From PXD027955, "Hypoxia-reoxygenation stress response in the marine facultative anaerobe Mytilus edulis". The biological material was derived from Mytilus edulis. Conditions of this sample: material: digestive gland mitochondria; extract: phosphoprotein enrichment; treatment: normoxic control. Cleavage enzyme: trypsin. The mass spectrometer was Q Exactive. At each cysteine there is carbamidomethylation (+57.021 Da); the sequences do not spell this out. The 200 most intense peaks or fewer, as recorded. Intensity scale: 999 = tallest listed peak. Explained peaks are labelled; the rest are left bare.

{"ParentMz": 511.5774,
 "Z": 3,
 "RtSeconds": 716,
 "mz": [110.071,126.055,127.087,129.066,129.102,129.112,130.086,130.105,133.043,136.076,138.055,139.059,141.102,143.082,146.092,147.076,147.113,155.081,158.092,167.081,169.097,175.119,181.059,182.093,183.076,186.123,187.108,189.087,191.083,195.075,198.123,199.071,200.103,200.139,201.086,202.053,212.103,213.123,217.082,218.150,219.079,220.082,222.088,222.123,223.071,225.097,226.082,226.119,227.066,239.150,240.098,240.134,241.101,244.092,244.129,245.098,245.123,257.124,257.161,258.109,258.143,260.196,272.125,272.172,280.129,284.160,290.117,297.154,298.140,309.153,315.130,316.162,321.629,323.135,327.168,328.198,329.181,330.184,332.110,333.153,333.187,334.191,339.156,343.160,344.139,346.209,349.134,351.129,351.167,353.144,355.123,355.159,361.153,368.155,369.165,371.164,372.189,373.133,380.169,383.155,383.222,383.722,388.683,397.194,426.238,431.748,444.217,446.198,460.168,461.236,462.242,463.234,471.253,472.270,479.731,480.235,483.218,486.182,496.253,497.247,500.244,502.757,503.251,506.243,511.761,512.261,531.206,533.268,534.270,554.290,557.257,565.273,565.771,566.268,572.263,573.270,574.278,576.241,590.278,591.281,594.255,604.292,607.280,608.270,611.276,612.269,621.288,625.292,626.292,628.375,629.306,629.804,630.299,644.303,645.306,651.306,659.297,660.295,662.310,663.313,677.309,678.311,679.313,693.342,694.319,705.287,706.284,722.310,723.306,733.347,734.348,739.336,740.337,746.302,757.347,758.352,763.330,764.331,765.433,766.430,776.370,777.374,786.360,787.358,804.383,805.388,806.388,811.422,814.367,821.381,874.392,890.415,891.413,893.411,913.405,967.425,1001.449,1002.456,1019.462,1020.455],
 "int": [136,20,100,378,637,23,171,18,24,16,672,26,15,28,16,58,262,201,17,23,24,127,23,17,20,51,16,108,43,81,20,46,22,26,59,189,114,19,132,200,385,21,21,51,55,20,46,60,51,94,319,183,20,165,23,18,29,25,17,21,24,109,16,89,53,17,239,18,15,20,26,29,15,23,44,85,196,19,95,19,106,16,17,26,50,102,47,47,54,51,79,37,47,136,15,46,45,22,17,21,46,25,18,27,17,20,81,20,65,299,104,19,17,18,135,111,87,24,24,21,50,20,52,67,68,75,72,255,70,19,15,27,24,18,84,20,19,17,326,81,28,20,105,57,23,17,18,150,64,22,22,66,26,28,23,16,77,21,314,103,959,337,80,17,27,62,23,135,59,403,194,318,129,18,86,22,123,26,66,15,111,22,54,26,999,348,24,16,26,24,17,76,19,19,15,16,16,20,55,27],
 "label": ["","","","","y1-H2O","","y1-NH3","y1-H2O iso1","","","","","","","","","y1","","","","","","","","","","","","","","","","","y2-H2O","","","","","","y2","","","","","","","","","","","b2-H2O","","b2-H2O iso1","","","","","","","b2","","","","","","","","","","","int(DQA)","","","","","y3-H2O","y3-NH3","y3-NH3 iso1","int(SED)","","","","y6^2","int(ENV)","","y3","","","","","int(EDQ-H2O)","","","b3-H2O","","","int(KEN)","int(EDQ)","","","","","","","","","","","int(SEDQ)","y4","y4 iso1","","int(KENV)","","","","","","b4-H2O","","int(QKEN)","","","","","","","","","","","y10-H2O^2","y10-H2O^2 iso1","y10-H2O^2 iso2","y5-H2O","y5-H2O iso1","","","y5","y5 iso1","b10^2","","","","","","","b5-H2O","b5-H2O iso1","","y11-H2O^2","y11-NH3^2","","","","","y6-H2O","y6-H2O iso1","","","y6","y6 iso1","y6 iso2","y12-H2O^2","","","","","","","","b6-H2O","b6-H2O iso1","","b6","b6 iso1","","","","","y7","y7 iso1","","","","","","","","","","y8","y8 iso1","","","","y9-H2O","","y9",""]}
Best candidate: EQQKENVSEDQAK, probability 99%
PTMs: none
Formula: C61H101N19O27
Theoretical neutral mass: 1531.7114 Da
Share of listed intensity explained: 38%
Bonds covered: 10 of 12
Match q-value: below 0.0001
Stretches of unproven order: E1-Q2, Q3-K4